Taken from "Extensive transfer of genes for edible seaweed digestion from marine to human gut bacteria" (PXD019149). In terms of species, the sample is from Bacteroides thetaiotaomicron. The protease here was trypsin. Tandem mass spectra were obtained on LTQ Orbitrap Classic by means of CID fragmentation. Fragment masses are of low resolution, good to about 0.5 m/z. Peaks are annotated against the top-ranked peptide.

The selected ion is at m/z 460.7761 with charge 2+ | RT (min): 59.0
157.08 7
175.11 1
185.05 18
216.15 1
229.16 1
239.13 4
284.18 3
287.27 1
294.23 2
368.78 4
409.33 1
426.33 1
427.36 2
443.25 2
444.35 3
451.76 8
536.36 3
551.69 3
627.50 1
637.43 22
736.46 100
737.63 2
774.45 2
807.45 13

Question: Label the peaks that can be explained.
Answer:
| m/z | ion |
|---|---|
| 294.23 | y2 +FK |
| 536.36 | y4 +EL |
| 637.43 | y5 +T |
| 736.46 | y6 +V |
| 368.78 | y6^2+ |
| 807.45 | y7 +A |
| 185.05 | b2 +IA |
| 284.18 | b3 +V |
| 774.45 | b7 |
| 157.08 | a2 |
| 451.76 | prec-H2O^2+ |
| 737.63 | y6 M+1 |

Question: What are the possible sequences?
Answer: IAVTELFK (confidence 0.99)

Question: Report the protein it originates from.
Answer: Large ribosomal subunit protein bL17 (rplQ, Q8A4A3), residues 74 to 81.

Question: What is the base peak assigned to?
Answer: Identity of m/z 736.46: y6 - the last 6 residues (VTELFK), charge 1+.